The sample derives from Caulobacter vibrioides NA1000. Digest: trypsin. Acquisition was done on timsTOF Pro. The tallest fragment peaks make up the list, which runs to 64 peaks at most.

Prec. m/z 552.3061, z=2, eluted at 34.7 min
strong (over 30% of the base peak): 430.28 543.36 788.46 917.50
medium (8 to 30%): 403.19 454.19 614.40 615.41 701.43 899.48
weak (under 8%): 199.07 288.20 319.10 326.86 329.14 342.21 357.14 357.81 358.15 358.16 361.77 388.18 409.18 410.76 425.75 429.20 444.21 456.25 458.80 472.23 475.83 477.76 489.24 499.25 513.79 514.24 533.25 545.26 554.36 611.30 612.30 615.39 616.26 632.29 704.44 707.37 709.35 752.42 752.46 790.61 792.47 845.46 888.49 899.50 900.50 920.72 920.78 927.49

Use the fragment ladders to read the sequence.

The precursor has m/z 552.3061 and charge 2+, which gives a neutral mass of 1102.598 Da.

y ladder from the C-terminus, baseline water + proton = 19.018:
y2 288.20: +269.18 = perhaps L/I + R (order unknown)
y4 430.28: +142.08 = perhaps A + A
y5 543.36: +113.08 = L/I
y6 614.40: +71.04 = A
y7 701.43: +87.03 = S
y8 788.46: +87.03 = S
y9 917.50: +129.04 = E
Between the last y ion and the whole peptide (MH+): 186.10 = perhaps S + V (order unknown)

Partial sequence: [186.10 Da]ESSAL[142.08 Da][269.18 Da]. L = Leu or Ile.

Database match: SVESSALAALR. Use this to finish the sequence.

186.10 = SV (calculated 186.100)
142.08 = AA (calculated 142.074)
269.18 = LR (calculated 269.185)
The whole peptide comes to 1102.598 Da, against 1102.598 measured.

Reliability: very high
Peaks accounted for: 288.20: y2, 430.28: y4, 543.36: y5, 614.40: y6, 701.43: y7, 788.46: y8, 917.50: y9, 342.21: y3-NH3